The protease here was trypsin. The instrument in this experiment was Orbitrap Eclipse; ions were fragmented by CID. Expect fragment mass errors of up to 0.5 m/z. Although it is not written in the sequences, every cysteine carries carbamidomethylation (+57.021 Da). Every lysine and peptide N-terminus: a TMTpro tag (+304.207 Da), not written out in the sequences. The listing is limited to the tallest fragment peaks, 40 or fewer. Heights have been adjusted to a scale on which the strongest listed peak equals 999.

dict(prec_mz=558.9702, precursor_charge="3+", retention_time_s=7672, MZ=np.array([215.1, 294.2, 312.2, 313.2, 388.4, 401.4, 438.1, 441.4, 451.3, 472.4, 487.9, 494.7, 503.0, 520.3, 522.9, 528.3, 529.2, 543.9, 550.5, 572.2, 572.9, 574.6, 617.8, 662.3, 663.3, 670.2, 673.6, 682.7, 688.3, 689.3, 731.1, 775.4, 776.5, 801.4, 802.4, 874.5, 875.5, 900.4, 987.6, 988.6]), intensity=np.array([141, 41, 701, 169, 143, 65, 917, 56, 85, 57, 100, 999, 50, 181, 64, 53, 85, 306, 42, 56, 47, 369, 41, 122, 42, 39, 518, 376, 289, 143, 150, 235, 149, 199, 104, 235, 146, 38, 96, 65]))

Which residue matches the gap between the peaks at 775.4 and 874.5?
A gap of 99.1 fits valine (V), residue mass 99.1.

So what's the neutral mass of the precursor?
Subtract 1.00728 from the m/z and multiply the result by 3: 1673.889 Da.

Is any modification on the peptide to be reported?
Nope.

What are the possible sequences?
DLEIVLCSEPPV (99%)

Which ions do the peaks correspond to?
215.1 = y2, 312.2 = y3, 441.4 = y4, 528.3 = y5, 688.3 = y6, 801.4 = y7, 900.4 = y8, 662.3 = b3, 775.4 = b4, 388.4 = b4^2, 874.5 = b5, 438.1 = b5^2, 987.6 = b6, 494.7 = b6^2, 574.6 = b7^2, 617.8 = b8^2, 682.7 = b9^2, 731.1 = b10^2, 294.2 = y3-H2O, 670.2 = y6-H2O, 673.6 = b9-H2O^2, 663.3 = b3+i, 689.3 = y6+i, 776.5 = b4+i, 802.4 = y7+i, 875.5 = b5+i, 988.6 = b6+i

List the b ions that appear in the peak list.
b3, b4, b5, b6, b7, b8, b9 and b10.

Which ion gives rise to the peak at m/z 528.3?
m/z 528.3 is identified as y5, representing the last 5 residues (SEPPV), charge 1+.